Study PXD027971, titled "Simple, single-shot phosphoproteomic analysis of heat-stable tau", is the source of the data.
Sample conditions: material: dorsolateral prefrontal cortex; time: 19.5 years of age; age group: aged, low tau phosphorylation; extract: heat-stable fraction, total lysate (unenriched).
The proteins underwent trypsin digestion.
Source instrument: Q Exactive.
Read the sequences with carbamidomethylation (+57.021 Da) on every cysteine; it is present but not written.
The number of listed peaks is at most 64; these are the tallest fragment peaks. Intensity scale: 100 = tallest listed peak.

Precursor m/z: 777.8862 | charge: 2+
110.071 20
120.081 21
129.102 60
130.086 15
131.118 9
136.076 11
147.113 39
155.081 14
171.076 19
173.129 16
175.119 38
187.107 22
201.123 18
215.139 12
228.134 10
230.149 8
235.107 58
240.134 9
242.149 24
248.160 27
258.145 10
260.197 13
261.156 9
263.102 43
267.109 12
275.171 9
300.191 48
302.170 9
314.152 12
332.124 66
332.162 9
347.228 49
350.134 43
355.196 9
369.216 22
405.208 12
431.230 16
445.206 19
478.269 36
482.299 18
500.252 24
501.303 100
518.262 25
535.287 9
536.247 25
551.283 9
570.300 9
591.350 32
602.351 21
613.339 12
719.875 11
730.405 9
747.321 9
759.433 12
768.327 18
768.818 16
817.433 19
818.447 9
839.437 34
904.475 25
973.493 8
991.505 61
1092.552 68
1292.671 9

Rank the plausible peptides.
DFSLTSSSQTPGVTK
Match probability: 99%

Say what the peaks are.
147.113 (y1+ +K); 248.160 (y2+ +T); 347.228 (y3+ +V); 501.303 (y5+ +PG); 602.351 (y6+ +T); 730.405 (y7+ +Q); 817.433 (y8+ +S); 904.475 (y9+ +S); 991.505 (y10+ +S); 1092.552 (y11+ +T); 1292.671 (y13+ +SL); 263.102 (b2+ +DF); 350.134 (b3+ +S); 129.102 (y1-H2O+); 130.086 (y1-NH3+); 230.149 (y2-H2O+); 973.493 (y10-H2O+); 332.124 (b3-H2O+); 445.206 (b4-H2O+); 235.107 (a2+); 155.081 (internal PG); 173.129 (internal SL-CO); 201.123 (internal SL); 215.139 (internal LT); 240.134 (internal GVT-H2O); 258.145 (internal GVT); 302.170 (internal SLT); 355.196 (internal TPGV); 120.081 (immonium F)